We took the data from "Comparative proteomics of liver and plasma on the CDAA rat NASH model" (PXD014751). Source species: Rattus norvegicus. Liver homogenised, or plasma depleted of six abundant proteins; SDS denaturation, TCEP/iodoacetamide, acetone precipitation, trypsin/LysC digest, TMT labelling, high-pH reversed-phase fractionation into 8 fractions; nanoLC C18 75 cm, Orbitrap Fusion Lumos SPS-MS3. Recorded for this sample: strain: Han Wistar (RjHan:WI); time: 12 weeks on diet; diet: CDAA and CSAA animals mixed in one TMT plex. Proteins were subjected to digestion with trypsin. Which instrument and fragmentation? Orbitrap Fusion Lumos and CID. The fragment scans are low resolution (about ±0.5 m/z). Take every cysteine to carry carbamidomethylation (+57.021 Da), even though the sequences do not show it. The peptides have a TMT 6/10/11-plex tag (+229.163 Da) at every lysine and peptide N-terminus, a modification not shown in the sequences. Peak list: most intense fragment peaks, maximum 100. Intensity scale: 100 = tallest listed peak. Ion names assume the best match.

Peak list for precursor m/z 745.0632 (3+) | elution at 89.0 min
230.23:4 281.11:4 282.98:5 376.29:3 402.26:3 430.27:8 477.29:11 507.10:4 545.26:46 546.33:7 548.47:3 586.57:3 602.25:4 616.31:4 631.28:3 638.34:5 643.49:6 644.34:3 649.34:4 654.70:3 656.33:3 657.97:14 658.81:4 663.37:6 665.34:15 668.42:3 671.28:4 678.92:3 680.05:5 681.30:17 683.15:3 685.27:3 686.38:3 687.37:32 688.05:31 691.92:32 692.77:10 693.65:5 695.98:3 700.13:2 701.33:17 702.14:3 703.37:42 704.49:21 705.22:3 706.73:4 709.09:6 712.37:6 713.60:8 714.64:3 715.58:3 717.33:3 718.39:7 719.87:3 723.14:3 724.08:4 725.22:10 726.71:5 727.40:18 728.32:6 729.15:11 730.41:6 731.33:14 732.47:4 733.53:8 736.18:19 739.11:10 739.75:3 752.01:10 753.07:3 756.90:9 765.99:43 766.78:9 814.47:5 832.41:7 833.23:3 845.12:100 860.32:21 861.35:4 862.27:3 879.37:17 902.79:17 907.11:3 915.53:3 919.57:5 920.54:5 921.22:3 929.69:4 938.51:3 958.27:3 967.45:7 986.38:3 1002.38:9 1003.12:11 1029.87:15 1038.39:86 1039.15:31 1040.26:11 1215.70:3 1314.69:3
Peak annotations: 376.29: y1, 477.29: y2, 703.37: y4, 832.41: y5, 919.57: y6, 687.37: y8(2+), 752.01: y9(2+), 845.12: y11(2+), 902.79: y12(2+), 430.27: b2, 545.26: b3, 602.25: b4, 731.33: b5, 860.32: b6, 1314.69: b8, 657.97: b8(2+), 701.33: b9(2+), 765.99: b10(2+), 879.37: b12(2+), 686.38: y4-NH3, 756.90: b10-H2O(2+), 402.26: a2, 739.11: parent-H2O(3+), 546.33: b3 13C, 704.49: y4 13C, 732.47: b5 13C, 833.23: y5 13C, 861.35: b6 13C
Top candidate: AEDGEEPKSEPETK, probability 99%
Mods: only the fixed ones
Formula: C87[13C]12H160N19[15N]3O35
Theoretical neutral mass: 2232.1730 Da
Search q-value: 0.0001
Protein match: DNA repair nuclease/redox regulator APEX1 (Apex1, P43138)
Position in protein: 10-23
Neutral mass: 2232.168 Da
Order not shown by the fragments: A1-E2, P7-K8, P11-E12